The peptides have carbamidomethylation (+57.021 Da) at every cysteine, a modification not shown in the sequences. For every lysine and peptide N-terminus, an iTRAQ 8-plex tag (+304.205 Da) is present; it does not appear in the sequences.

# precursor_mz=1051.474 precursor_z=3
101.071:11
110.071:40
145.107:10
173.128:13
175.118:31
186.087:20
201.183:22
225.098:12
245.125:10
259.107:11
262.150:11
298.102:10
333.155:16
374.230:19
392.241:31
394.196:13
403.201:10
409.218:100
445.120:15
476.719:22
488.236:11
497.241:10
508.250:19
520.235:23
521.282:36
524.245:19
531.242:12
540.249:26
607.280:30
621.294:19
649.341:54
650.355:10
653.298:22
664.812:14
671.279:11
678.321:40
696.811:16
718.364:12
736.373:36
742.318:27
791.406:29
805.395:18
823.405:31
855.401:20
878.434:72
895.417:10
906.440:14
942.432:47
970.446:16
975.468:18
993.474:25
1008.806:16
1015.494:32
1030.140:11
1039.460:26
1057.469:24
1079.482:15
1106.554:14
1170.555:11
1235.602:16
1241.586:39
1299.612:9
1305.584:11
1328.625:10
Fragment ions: {"Imm-Q": 101.07, "Imm-H": 110.07, "y1": 175.12, "int GQ": 186.09, "int HS": 225.10, "y2-NH3": 245.13, "y2": 262.15, "int FGQ": 333.16, "b1": 392.24, "y3": 409.22, "y9-CH4SO(2+)": 508.25, "b2": 521.28, "y4": 524.25, "y9-H2O(2+)": 531.24, "y9(2+)": 540.25, "y5-CH4SO": 607.28, "y11-CH4SO(2+)": 621.29, "b3": 649.34, "b3 13C": 650.36, "y11(2+)": 653.30, "y12-CH4SO(2+)": 664.81, "y5": 671.28, "y6-CH4SO": 678.32, "y12(2+)": 696.81, "b4-H2O": 718.36, "b4": 736.37, "y6": 742.32, "y7-CH4SO": 791.41, "b5-H2O": 805.40, "b5": 823.41, "y7": 855.40, "y8-CH4SO": 878.43, "b6-CH4SO": 906.44, "y8": 942.43, "b6": 970.45, "b7-CH4SO": 993.47, "y9-CH4SO": 1015.49, "parent-CH4SO(3+)": 1030.14, "b7-H2O": 1039.46, "b7": 1057.47, "y9": 1079.48, "b8-CH4SO": 1106.55, "b8": 1170.56, "b9-CH4SO": 1235.60, "y11-CH4SO": 1241.59, "b9": 1299.61, "y11": 1305.58, "y12-CH4SO": 1328.63}
Proposed sequence: SEQSSM(ox)SIEFGQESPEHSLAM(ox)DFSR (prob. 99%)
Modifications: oxidation on M6 and oxidation on M21
Theoretical neutral mass: 3151.4017 Da
Cleavages seen: 20 of 24
Source protein: Microtubule-associated protein 1B (Map1b, P15205)
Neutral mass: 3151.400 Da

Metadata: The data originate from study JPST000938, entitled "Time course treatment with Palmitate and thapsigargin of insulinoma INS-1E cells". The sample originates from Rattus rattus. Recorded for this sample: material: INS-1E insulinoma cells; strain: INS-1E. enzyme=trypsin. The peptide ions were fragmented by HCD; the mass spectrometer was LTQ Orbitrap Velos.